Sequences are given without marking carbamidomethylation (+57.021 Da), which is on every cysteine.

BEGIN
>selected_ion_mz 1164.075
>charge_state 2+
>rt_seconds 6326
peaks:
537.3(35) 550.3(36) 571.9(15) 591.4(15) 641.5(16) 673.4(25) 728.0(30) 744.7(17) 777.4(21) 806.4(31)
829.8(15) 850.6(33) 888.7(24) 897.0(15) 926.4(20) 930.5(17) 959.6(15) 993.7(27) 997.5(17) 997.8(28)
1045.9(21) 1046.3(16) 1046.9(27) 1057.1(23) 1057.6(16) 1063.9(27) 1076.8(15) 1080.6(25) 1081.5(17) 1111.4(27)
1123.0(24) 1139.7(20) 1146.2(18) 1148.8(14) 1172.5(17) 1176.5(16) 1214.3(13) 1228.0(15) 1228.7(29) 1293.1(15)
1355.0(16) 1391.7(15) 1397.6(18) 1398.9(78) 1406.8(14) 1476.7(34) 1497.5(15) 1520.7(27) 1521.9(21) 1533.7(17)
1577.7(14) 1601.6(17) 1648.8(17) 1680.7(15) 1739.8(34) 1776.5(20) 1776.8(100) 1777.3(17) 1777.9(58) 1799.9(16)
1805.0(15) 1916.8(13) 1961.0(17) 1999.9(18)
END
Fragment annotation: none
Match: unknown
Neutral mass: 2326.135 Da

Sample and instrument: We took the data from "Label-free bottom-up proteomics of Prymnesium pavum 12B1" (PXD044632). Sample origin: Prymnesium parvum. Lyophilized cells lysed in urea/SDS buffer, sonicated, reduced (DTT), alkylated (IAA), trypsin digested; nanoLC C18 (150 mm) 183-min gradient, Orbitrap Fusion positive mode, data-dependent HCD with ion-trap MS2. The sample: strain: 12B1; material: lyophilized cell pellet; extract: tryptic peptides (urea/SDS lysate). Digestion enzyme: trypsin. Instrument used: Orbitrap Fusion. Fragmentation used: CID. Fragment m/z values are accurate only to about 0.5.